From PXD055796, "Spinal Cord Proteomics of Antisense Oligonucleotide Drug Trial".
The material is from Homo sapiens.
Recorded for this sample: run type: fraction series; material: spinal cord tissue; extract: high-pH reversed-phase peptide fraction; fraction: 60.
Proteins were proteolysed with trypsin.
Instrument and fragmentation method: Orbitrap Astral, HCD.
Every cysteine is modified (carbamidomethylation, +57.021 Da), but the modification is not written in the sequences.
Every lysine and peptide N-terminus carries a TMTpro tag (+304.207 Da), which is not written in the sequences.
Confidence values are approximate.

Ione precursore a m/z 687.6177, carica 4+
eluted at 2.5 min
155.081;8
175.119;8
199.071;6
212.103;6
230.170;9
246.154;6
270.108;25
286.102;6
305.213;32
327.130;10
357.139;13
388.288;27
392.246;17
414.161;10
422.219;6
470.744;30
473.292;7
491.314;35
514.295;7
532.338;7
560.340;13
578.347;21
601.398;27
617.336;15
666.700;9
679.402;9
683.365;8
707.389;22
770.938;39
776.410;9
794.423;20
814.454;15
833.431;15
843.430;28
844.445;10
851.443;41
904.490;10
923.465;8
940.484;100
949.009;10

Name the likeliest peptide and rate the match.
SVSESGPGDSPAKPPEGSAGVAR
Confidence: almost certain, 99%
Alternative assignments: nothing close

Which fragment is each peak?
155.08 is internal-GP; 175.12 is y1; 212.10 is internal-GPG; 246.15 is y2; 270.11 is internal-PGD; 305.21 is whole tag; 327.13 is internal-GPGD; 357.14 is internal-PGDS; 392.25 is b1; 422.22 is y9²⁺; 470.74 is y10²⁺; 491.31 is b2; 514.30 is y13³⁺; 560.34 is b3-H2O; 578.35 is b3; 601.40 is internal-PAK; 617.34 is y7; 683.37 is precursor-NH3⁴⁺; 707.39 is b4; 770.94 is y13²⁺; 776.41 is b5-H2O; 794.42 is b5; 814.45 is y14²⁺; 833.43 is b6-H2O; 843.43 is y9; 851.44 is b6; 904.49 is b13²⁺; 923.47 is y10-NH3; 940.48 is y10; 949.01 is y17²⁺

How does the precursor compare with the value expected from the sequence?
From the calculated m/z, 687.6168, an error of +1.2 ppm follows.

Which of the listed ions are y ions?
y1, y2, y7, y9, y10, y13, y14 and y17.